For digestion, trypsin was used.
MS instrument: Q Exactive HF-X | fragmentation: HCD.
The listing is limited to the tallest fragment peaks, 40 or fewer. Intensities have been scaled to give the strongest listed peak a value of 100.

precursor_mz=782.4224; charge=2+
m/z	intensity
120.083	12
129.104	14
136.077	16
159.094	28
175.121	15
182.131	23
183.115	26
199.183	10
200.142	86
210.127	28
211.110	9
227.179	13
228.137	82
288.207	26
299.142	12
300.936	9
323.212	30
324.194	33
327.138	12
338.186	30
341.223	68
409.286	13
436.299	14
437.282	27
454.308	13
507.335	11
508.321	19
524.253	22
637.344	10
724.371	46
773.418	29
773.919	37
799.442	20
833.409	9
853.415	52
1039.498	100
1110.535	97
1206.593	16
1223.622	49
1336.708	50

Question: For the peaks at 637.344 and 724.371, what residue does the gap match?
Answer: The separation is 87.027, consistent with serine (S) at residue mass 87.032.

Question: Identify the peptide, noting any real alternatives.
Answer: QVLLAWESLGEYR
How sure: secure

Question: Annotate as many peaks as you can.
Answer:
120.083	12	?
129.104	14	?
136.077	16	imm Y
159.094	28	imm W
175.121	15	y1
182.131	23	?
183.115	26	?
199.183	10	internal LL-CO
200.142	86	a2
210.127	28	b2-H2O
211.110	9	b2-NH3
227.179	13	internal LL
228.137	82	b2
288.207	26	?
299.142	12	?
300.936	9	?
323.212	30	b3-H2O
324.194	33	b3-NH3
327.138	12	?
338.186	30	y2
341.223	68	b3
409.286	13	?
436.299	14	b4-H2O
437.282	27	b4-NH3
454.308	13	b4
507.335	11	b5-H2O
508.321	19	b5-NH3
524.253	22	y4
637.344	10	y5
724.371	46	y6
773.418	29	prec-H2O++
773.919	37	prec-H2O++ 13C
799.442	20	?
833.409	9	?
853.415	52	y7
1039.498	100	y8
1110.535	97	y9
1206.593	16	y10-NH3
1223.622	49	y10
1336.708	50	y11

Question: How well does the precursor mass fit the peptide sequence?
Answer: Calc. m/z 782.4119, error +13.4 ppm.

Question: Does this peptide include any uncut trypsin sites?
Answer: The peptide contains none.

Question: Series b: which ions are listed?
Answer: b2, b3 and b4.

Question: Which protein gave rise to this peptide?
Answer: ATP-dependent helicase/deoxyribonuclease subunit B (rexB, A0AB35FXP5, Leuconostoc gelidum), residues 296 to 308 (other genes whose proteins hold it: 1).